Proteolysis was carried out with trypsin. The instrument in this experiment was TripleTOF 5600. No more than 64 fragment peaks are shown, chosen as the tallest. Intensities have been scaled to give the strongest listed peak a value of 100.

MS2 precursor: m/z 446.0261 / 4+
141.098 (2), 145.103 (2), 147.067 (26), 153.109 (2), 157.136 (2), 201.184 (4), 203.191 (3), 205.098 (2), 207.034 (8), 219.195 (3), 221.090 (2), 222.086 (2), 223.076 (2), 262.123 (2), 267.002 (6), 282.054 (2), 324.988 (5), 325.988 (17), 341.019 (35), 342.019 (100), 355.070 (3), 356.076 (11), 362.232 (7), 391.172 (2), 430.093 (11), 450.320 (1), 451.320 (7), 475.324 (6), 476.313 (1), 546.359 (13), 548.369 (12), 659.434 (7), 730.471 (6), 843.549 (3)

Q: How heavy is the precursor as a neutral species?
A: The m/z less the proton mass (1.00728), all multiplied by 4, is 1780.075 Da.

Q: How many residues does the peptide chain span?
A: 12 residues in total.

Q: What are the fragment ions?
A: 451.320 = y1; 548.369 = y2; 362.232 = b1; 475.324 = b2; 546.359 = b3; 659.434 = b4; 730.471 = b5; 843.549 = b6

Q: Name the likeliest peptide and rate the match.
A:
1. (+304.21)-GLALALFGGEPK(+304.21) (confidence 99%)